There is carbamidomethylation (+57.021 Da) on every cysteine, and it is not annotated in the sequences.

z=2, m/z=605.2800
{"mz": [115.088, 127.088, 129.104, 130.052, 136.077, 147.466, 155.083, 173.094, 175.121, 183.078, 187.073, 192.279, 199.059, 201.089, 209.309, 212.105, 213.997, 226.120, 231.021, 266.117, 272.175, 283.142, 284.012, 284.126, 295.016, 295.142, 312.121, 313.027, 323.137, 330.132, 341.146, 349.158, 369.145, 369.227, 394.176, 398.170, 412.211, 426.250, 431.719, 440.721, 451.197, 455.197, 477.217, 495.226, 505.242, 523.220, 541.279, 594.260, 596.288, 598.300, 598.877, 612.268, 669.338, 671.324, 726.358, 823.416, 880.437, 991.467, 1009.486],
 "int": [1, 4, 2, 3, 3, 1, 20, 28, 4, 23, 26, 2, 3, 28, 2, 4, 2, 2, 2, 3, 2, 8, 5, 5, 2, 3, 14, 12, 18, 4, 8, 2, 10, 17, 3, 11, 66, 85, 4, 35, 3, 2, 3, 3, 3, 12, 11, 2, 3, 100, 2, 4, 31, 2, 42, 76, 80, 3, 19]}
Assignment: EAEGPGAGDGPPR - confident
Modifications: none
Molecular formula: C49H76N16O20
Calculated monoisotopic mass: 1208.5422 Da
Precursor mass error: +2.7 ppm
Backbone bonds with an ion: 11 of 12
Protein match: Negative elongation factor E (NELFE, P18615)
Protein positions: 152-164
Protein's organism: Homo sapiens
Neutral mass: 1208.545 Da
Assignments:
127.088: int. GP-CO
155.083: int. GP
173.094: a2
175.121: y1
183.078: b2-H2O
187.073: int. EG
201.089: b2
212.105: int. GPG
226.120: int. PGA
266.117: int. EGP-H2O
272.175: y2
283.142: int. GPGA
284.126: int. EGP
312.121: b3-H2O
330.132: b3
341.146: int. EGPG
369.145: b4-H2O
369.227: y3
398.170: int. PGAGD
412.211: y9++
426.250: y4
431.719: y10-H2O++
440.721: y10++
505.242: y11++
523.220: b6-H2O
541.279: y5
594.260: b7-H2O
598.300: y6
612.268: b7
669.338: y7
726.358: y8
823.416: y9
880.437: y10
991.467: y11-H2O
1009.486: y11

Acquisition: The sample derives from Homo sapiens. Fragmentation: HCD.